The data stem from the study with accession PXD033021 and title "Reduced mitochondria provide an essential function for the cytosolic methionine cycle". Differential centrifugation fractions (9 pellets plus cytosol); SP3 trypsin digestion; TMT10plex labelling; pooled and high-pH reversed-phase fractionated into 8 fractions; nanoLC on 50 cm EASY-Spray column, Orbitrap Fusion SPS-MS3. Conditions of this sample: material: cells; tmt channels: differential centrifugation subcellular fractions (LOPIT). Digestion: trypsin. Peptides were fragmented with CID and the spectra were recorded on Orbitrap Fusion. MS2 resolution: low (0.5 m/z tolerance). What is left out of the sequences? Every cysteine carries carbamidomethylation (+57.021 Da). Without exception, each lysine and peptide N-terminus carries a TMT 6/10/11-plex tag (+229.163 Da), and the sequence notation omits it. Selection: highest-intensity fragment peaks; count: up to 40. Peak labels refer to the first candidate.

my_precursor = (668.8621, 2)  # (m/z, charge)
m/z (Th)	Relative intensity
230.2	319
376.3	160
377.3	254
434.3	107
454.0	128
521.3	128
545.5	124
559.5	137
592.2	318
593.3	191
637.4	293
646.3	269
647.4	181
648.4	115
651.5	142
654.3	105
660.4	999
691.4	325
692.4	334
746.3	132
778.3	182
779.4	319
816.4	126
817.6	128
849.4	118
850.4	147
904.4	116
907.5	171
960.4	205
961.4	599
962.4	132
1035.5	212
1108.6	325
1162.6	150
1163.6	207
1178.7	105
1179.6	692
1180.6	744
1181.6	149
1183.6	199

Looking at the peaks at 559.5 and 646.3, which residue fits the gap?
Observed 86.8, residue mass 87.0, matched to serine (S).

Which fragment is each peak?
559.5,y(5)
646.3,y(6)
816.4,y(8)
960.4,y(10)
377.3,b(1)
434.3,b(2)
521.3,b(3)
592.2,b(4)
691.4,b(5)
778.3,b(6)
849.4,b(7)
1162.6,b(10)

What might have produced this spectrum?
FGSAVSAGQQR, high, 99%

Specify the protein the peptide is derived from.
WW domain-containing protein (PAPYR_5035, A0ABQ8UL73), residues 154 to 164.

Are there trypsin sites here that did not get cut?
Missed cleavages: none.

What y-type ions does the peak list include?
y5, y6, y8 and y10.